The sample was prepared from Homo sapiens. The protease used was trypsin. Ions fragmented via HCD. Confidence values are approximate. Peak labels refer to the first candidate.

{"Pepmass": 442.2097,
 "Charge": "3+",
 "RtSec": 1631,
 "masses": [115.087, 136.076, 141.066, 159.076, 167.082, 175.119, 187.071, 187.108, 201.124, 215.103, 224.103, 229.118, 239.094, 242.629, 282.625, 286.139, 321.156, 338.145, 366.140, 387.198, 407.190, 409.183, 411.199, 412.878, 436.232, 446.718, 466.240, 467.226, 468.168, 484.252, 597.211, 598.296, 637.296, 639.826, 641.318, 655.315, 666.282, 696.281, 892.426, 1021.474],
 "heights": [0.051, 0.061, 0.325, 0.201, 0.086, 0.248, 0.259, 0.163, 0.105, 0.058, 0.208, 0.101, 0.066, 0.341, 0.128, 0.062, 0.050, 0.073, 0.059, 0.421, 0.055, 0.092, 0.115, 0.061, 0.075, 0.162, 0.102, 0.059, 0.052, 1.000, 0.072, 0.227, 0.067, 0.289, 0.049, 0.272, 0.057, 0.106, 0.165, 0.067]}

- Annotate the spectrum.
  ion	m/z
y1	175.119
y3	387.198
y4	484.252
y4^2	242.629
y5	598.296
y6	655.315
b2	187.071
b3	286.139
y4-H2O	466.240
y4-NH3	467.226
y8-H2O^2	411.199
y9-H2O	892.426
y9-H2O^2	446.718
y10-H2O	1021.474
a2	159.076
internal DV-CO	187.108
internal VE-CO	201.124
internal DV	215.103
internal VE	229.118

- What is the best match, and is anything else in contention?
  ADVEASPGNPPDR
P(correct): 0.99

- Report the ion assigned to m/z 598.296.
  The peak at m/z 598.296 is y5: the last 5 residues (NPPDR), charge 1+.

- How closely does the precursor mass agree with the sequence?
  Compared with the calculated m/z (442.2091), the error amounts to +1.3 ppm.